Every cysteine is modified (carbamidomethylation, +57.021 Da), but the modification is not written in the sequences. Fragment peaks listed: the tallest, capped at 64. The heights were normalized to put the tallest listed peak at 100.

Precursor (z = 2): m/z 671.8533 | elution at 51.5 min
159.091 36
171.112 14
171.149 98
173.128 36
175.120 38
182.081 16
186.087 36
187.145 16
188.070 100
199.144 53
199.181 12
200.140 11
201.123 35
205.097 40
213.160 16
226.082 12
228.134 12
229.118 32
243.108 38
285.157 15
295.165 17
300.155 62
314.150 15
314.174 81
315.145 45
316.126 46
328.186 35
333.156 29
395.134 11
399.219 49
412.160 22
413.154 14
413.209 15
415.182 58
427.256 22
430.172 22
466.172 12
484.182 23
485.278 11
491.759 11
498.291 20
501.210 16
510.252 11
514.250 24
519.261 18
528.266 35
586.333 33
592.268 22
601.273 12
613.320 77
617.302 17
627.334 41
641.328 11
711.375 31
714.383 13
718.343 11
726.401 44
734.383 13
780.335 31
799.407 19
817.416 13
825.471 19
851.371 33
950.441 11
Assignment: VVDLADIVANQW
Estimated probability: 99%
Competing matches: nothing close
Modified residues: none | Intensity explained: 45% | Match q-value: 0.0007 | Precursor neutral mass: 1341.692 Da
Matched peaks:
159.091: imm. W
171.149: a(2)
199.144: b(2)
205.097: y(1)
285.157: internal-VAN
300.155: internal-DLA
314.174: b(3)
315.145: y(2)-H2O
316.126: y(2)-NH3
328.186: internal-VDL
333.156: y(2)
415.182: internal-DLAD
427.256: b(4)
430.172: y(3)-NH3
498.291: b(5)
501.210: y(4)-NH3
613.320: b(6)
617.302: y(5)
726.401: b(7)
825.471: b(8)

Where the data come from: In terms of species, the sample is from Nicotiana benthamiana. Recorded for this sample: material: leaf; treatment: AZD-8055 (TOR inhibitor); dose: 10 µM. enzyme=trypsin. Note that the data were acquired on Q Exactive with HCD fragmentation.